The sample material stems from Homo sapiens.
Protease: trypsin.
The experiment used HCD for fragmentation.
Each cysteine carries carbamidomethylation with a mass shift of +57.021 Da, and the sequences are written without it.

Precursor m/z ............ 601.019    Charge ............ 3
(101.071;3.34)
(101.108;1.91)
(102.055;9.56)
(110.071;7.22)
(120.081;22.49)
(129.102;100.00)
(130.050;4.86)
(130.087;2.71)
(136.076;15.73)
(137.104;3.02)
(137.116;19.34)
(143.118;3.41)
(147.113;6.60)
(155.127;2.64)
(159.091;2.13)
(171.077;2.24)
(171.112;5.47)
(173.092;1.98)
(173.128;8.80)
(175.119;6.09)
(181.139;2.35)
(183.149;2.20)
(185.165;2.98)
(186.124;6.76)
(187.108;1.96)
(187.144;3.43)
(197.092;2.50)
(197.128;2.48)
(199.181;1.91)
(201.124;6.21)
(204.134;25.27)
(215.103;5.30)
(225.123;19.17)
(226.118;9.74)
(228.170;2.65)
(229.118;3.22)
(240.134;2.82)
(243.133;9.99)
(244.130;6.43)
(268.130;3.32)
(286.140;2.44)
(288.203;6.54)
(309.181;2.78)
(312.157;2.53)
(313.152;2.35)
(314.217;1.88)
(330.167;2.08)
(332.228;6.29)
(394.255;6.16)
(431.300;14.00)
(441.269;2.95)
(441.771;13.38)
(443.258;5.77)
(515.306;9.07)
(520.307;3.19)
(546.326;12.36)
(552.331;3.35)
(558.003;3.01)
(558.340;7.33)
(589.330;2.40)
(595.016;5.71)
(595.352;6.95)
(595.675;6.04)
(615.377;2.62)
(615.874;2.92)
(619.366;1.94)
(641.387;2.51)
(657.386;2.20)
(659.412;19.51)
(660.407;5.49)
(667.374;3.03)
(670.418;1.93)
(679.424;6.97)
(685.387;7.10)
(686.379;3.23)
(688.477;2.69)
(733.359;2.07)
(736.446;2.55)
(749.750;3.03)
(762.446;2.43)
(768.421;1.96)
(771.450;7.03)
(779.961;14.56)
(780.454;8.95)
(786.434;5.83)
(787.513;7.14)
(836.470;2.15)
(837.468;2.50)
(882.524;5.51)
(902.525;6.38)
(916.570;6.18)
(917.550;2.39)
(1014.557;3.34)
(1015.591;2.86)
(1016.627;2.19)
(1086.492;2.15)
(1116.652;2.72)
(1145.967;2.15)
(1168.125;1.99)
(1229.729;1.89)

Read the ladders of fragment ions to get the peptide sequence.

With a charge of 3+, the precursor at m/z 601.019 amounts to 1800.035 Da as a neutral molecule.

Beginning at water plus a proton (19.018), read the y ions from the C-terminus:
y1 147.113: +128.095 = K
y2 204.134: +57.021 = G
y3 332.228: +128.094 = K
y4 431.300: +99.072 = V
y5 546.326: +115.026 = D
y6 659.412: +113.086 = L/I
y7 787.513: +128.101 = K
y8 902.525: +115.012 = D
y10 1116.652: +214.127 = a gap, perhaps L/I + T
y11 1229.729: +113.077 = L/I
From the last y ion to the whole peptide (MH+): 571.31 = an unresolved gap

Take a proton (1.007) as the start and read the b series from the N-terminus:
b1 130.050: +129.043 = maybe E
b2 243.133: +113.083 = L/I
b3 330.167: +87.034 = S
b ion 685.387: +355.220 = an unresolved gap
b ion 786.434: +101.047 = T
b ion 1014.557: +228.123 = a gap, perhaps D + L/I, or E + V

Joining the ladders at b 330.167 and y 1229.729: 242.15 = a gap, perhaps K + N
Joining the ladders at b 786.434 and y 902.525: 113.09 = L/I

Partial sequence: {129.043}LS{242.15}LTLDKLDVKGK. Any L could be I.

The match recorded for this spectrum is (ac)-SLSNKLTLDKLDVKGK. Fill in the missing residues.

The gap of 129.043 is (ac)-S, calculated 129.043.
The gap of 242.15 is NK, calculated 242.138.
Calculated mass 1800.036 Da; observed 1800.035 Da.

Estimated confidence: near certain, 99%
Explained peaks: [(101.11, "imm(K)"), (102.06, "a(1)"), (129.10, "y(1)-H2O"), (130.05, "b(1)"), (130.09, "y(1)-NH3"), (147.11, "y(1)"), (186.12, "y(2)-H2O"), (187.11, "y(2)-NH3"), (204.13, "y(2)"), (225.12, "b(2)-H2O"), (243.13, "b(2)"), (312.16, "b(3)-H2O"), (314.22, "y(3)-H2O"), (330.17, "b(3)"), (332.23, "y(3)"), (394.26, "y(7) 2+"), (431.30, "y(4)"), (443.26, "y(8)-NH3 2+"), (520.31, "y(14) 3+"), (546.33, "y(5)"), (558.00, "y(15) 3+"), (595.02, "prec-H2O 3+"), (595.35, "prec-NH3 3+"), (615.38, "y(11) 2+"), (615.87, "y(11) 2+ isotope"), (619.37, "b(11)-H2O 2+"), (641.39, "y(6)-H2O"), (659.41, "y(6)"), (667.37, "b(6)-H2O"), (670.42, "y(12)-H2O 2+"), (679.42, "y(12) 2+"), (685.39, "b(6)"), (736.45, "y(13) 2+"), (768.42, "b(7)-H2O"), (771.45, "y(14)-NH3 2+"), (779.96, "y(14) 2+"), (786.43, "b(7)"), (787.51, "y(7)"), (902.53, "y(8)"), (1014.56, "b(9)"), (1116.65, "y(10)"), (1229.73, "y(11)")]